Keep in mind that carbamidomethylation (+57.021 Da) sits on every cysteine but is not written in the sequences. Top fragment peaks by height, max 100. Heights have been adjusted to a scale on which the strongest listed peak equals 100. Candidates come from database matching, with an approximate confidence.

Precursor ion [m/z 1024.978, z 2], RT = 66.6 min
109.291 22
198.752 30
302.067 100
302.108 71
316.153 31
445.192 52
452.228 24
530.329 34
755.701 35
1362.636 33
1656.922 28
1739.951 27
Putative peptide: SLDEIESCQNEDVGLVNK
Chance of being right: 60%
Other candidates: something unlisted [40%]
Neutral mass: 2047.941 Da
Marked peaks:
m/z 316.153: b3+
m/z 445.192: b4+
m/z 530.329: y5+
m/z 1362.636: y12+

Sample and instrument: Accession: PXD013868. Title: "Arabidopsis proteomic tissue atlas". The analysed material came from Arabidopsis thaliana. Sample details: strain: Columbia-0; genotype: wild type. Proteins were subjected to digestion with trypsin. The mass spectrometer used was Q Exactive HF, with HCD as the fragmentation method.